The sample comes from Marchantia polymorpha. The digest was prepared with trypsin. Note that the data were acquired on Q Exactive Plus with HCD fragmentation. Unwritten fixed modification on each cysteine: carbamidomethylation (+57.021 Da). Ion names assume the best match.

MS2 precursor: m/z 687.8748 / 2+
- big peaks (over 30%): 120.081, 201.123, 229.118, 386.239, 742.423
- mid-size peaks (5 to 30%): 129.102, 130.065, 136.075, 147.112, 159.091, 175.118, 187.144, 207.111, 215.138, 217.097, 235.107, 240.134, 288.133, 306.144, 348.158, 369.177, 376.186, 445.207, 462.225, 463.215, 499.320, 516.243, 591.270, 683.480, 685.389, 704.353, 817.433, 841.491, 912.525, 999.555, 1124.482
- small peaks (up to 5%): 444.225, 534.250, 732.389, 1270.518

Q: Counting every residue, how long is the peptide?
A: Its length is 13 residues.

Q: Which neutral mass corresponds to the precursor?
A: The value is 1373.735 Da, the product of (m/z − 1.00728) and 2.

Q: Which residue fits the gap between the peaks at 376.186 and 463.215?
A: That is a gap of 87.029, so it matches serine (S) (residue mass 87.032).

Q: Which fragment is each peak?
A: 120.081 imm(F), 129.102 y1-H2O, 147.112 y1, 159.091 imm(W), 201.123 a2, 207.111 int FS-CO, 217.097 int FS-H2O, 229.118 b2, 235.107 int FS, 240.134 int PAA, 288.133 int FSA-H2O, 306.144 int FSA, 376.186 b3, 386.239 y4, 445.207 b4-H2O, 463.215 b4, 499.320 y5, 516.243 b5-H2O, 534.250 b5, 742.423 y7, 841.491 y8, 912.525 y9, 999.555 y10

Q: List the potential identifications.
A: DIFSAVGWIPAAK (confidence 99%)

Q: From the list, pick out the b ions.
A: b2, b3, b4 and b5.